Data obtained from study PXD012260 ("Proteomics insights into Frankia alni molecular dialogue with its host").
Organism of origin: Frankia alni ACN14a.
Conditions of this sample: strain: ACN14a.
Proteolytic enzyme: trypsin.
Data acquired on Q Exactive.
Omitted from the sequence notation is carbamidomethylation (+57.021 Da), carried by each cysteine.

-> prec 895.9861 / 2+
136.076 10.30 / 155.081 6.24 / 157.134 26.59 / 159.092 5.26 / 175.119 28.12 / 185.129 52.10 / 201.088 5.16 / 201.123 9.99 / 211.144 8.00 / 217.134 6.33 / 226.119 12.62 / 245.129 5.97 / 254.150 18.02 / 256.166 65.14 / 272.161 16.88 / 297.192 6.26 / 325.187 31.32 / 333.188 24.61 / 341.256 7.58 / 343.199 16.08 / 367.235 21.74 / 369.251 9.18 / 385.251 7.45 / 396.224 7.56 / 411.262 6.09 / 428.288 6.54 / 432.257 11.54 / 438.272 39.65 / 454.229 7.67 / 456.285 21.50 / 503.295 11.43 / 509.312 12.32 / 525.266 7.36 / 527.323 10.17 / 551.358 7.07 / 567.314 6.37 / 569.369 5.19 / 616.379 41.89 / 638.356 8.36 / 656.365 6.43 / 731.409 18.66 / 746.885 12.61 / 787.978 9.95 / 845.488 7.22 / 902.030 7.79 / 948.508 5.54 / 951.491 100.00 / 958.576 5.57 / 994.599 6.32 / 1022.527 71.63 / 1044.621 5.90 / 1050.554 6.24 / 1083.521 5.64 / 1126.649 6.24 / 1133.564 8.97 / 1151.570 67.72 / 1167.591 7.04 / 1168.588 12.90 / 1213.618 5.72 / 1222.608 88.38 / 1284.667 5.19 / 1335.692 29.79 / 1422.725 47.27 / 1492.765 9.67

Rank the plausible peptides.
AIALSLAEAGYDLAVSAR
Reliability: 99%

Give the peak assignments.
136.076,immonium Y
157.134,a2
175.119,y1
185.129,b2
201.088,int AE
201.123,int LS
254.150,int ALS-H2O
256.166,b3
272.161,int ALS
333.188,y3
341.256,a4
369.251,b4
428.288,a5
432.257,y4
438.272,b5-H2O
456.285,b5
503.295,y5
551.358,b6-H2O
569.369,b6
616.379,y6
731.409,y7
951.491,y9
1022.527,y10
1133.564,y11-H2O
1151.570,y11
1222.608,y12
1335.692,y13
1422.725,y14